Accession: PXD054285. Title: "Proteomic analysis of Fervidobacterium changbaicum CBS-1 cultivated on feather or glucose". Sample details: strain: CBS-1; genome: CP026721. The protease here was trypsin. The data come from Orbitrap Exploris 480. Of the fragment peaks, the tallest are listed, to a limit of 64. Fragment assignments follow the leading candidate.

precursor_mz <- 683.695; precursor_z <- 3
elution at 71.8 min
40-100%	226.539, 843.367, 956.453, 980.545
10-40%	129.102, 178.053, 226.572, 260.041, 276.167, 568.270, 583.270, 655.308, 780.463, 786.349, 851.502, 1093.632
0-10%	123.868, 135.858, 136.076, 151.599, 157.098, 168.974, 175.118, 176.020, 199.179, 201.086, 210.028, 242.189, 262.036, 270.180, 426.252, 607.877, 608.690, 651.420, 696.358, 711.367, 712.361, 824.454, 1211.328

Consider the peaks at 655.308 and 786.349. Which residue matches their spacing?
The residue matching the gap of 131.041 is methionine (M), residue mass 131.040.

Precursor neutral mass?
From (m/z − 1.00728) × 3 we get 2048.063 Da.

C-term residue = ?
Arginine, symbol R.

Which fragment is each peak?
y1 175.118
y2 276.167
y4 568.270
y5 655.308
y6 786.349
y7 843.367
y8 956.453
b2 157.098
b3 270.180
b7 651.420
b8 780.463
b9 851.502
b9++ 426.252
b10 980.545
b11 1093.632
a2 129.102
a3 242.189
int. EA 201.086
int. PGVEAE 583.270
imm(Y) 136.076

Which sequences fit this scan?
#1 GVIKPGVEAEIIGMSYETR, probability 0.99

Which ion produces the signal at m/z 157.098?
Ion: b2. m/z: 157.098. Corresponds to the first 2 residues (GV), charge 1+.

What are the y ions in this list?
y1, y2, y4, y5, y6, y7 and y8.

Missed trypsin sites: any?
Zero missed sites.

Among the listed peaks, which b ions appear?
b2, b3, b7, b8, b9, b10 and b11.